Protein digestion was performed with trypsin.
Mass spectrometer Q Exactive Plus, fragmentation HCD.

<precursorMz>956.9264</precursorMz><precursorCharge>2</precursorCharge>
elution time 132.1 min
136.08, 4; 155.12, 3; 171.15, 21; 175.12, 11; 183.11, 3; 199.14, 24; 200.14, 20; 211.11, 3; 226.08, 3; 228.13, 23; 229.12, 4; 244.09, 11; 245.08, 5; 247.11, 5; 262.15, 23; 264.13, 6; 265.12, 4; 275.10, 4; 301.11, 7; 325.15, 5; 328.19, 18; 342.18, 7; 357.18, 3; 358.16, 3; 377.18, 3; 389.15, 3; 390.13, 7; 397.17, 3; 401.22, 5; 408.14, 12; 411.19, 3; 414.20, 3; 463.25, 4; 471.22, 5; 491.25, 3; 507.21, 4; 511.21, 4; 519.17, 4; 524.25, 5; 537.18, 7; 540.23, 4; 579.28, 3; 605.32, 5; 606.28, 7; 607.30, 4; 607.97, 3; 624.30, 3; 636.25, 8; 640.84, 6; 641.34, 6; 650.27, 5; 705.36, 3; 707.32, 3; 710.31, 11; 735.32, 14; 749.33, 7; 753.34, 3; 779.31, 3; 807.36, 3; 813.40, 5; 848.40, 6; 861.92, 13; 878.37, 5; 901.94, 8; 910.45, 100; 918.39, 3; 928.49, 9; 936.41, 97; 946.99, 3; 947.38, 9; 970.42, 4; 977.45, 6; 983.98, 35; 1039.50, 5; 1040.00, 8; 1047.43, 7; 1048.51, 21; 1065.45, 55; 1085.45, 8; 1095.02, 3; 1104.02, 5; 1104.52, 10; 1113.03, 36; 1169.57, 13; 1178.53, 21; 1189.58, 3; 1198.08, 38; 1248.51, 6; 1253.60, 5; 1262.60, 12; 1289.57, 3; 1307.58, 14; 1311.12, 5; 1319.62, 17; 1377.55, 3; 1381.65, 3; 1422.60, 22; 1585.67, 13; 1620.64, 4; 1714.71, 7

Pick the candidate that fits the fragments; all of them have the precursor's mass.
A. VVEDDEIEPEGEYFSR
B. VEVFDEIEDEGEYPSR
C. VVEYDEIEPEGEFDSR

Pick C, VVEYDEIEPEGEFDSR. Matched b and y ions per candidate: 6 for A, 5 for B and 19 for C.

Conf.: 99%
Assigned peaks: 136.08 imm(Y), 171.15 a(2), 175.12 y(1), 199.14 b(2), 262.15 y(2), 328.19 b(3), 358.16 internal-DEI, 377.18 y(3), 390.13 internal-EYD-H2O, 408.14 internal-EYD, 463.25 a(4), 491.25 b(4), 507.21 internal-VEYD, 524.25 y(4), 537.18 internal-EYDE, 606.28 b(5), 707.32 a(6), 710.31 y(6), 735.32 b(6), 848.40 b(7), 918.39 y(8)-H2O, 936.41 y(8), 977.45 b(8), 1047.43 y(9)-H2O, 1065.45 y(9), 1178.53 y(10), 1289.57 y(11)-H2O, 1307.58 y(11), 1422.60 y(12), 1585.67 y(13), 1714.71 y(14)